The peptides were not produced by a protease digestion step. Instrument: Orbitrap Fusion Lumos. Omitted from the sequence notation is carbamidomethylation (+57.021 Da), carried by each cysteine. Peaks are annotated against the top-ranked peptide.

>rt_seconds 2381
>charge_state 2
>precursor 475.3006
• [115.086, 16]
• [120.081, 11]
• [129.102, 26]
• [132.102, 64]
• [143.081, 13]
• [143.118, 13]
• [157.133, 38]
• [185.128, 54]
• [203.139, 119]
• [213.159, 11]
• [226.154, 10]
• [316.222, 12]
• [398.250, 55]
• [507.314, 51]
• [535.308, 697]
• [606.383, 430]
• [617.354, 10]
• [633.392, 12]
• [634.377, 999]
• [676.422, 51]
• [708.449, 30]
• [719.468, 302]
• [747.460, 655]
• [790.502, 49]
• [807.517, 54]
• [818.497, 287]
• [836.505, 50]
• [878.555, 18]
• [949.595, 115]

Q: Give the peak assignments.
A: 132.10: y1 | 203.14: y2 | 316.22: y3 | 708.45: y6 | 807.52: y7 | 878.56: y8 | 143.08: b2 | 398.25: b4 | 535.31: b5 | 634.38: b6 | 747.46: b7 | 818.50: b8 | 185.13: y2-H2O | 617.35: b6-NH3 | 115.09: a2 | 507.31: a5 | 606.38: a6 | 719.47: a7 | 790.50: a8 | 949.60: precursor | 213.16: internal-VL

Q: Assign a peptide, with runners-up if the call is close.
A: AAVRHVLAL, 99%